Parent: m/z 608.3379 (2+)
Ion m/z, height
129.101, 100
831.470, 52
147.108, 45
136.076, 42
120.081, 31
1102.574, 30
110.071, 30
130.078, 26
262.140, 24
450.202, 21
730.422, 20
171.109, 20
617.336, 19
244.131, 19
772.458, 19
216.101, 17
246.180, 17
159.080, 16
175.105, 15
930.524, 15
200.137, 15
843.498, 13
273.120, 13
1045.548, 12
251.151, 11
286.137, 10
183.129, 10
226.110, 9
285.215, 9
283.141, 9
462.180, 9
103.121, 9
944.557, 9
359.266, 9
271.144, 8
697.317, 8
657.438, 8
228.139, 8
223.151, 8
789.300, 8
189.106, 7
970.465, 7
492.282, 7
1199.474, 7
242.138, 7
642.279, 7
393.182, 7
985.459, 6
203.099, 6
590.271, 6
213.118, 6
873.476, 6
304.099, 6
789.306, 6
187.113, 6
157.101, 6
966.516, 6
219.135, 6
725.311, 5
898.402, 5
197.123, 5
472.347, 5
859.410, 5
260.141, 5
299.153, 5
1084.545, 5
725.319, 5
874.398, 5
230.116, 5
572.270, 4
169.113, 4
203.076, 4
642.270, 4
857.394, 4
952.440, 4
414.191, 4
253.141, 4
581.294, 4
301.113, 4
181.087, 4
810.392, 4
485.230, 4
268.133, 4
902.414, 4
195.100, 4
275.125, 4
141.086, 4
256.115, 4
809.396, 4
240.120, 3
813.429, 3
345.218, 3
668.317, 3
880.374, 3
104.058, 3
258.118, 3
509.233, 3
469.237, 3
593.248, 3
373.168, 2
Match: LGDSADNALLVK
Conf.: high, 90%
Could also be: none
Modifications: none | Calculated mass: 1214.6507 Da | Error: +8.7 ppm | Bonds covered: 9 of 11 | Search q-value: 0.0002 | Neutral mass: 1214.661 Da
What each peak is: 246.180 y(2) +VK | 359.266 y(3) +L | 472.347 y(4) +L | 657.438 y(6) +NA | 772.458 y(7) +D | 843.498 y(8) +A | 930.524 y(9) +S | 1045.548 y(10) +D | 1102.574 y(11) +G | 286.137 b(3) +LGD | 373.168 b(4) +S | 857.394 b(9) | 970.465 b(10) +L | 129.101 y(1)-H2O | 1084.545 y(11)-H2O | 268.133 b(3)-H2O

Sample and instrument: The proteins had been digested by trypsin.